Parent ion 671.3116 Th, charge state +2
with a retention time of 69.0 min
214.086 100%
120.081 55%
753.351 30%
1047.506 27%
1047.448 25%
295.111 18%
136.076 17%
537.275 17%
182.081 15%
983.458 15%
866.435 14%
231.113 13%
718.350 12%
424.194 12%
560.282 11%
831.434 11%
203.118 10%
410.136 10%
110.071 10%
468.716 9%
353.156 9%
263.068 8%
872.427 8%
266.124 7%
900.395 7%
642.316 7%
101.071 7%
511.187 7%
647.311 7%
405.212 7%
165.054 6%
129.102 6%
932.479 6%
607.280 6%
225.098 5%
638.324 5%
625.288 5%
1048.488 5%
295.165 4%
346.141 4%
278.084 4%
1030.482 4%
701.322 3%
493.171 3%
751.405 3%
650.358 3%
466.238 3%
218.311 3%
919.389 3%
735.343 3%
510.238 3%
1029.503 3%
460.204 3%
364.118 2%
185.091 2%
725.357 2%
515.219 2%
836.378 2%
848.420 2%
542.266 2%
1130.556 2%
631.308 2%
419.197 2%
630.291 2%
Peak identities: 182.081 y1+ +Y, 295.165 y2+ +L, 560.282 y4+ +HQ, 647.311 y5+ +S, 718.350 y6+ +A, 831.434 y7+ +L, 932.479 y8+ +T, 1047.506 y9+ +D, 295.111 b2+ +FM(+15.99), 410.136 b3+ +D, 511.187 b4+ +T, 919.389 b8+, 460.204 b8++, 1047.448 b9+ +Q, 405.212 y3-H2O+, 630.291 y5-NH3+, 701.322 y6-NH3+, 1029.503 y9-H2O+, 1030.482 y9-NH3+, 231.113 b2-CH4SO+, 346.141 b3-CH4SO+, 493.171 b4-H2O+, 631.308 b6-CH4SO+, 983.458 b9-CH4SO+, 515.219 b9-H2O++, 225.098 internal SH, 263.068 internal M(+15.99)D, 266.124 internal HQ, 353.156 internal SHQ, 364.118 internal M(+15.99)DT, 424.194 internal ASHQ, 466.238 internal SHQL, 101.071 Q immonium, 110.071 H immonium, 120.081 F immonium, 136.076 Y immonium
Candidate sequences:
1. FM(+15.99)DTLASHQLY (99%)
PTMs: oxidation on M2 | Elemental formula: C60H88N14O19S | Mass error: +1.2 ppm | Bonds covered: 9 of 10 | Protein match: Presenilin-2 (PSEN2, P49810) | Measured neutral mass: 1340.609 Da | Residues the ladder does not order: F1-M2

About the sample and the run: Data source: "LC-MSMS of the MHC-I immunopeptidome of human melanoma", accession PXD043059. Derived from Homo sapiens. Prep note: protease digestion skipped. The measurements were made on orbitrap.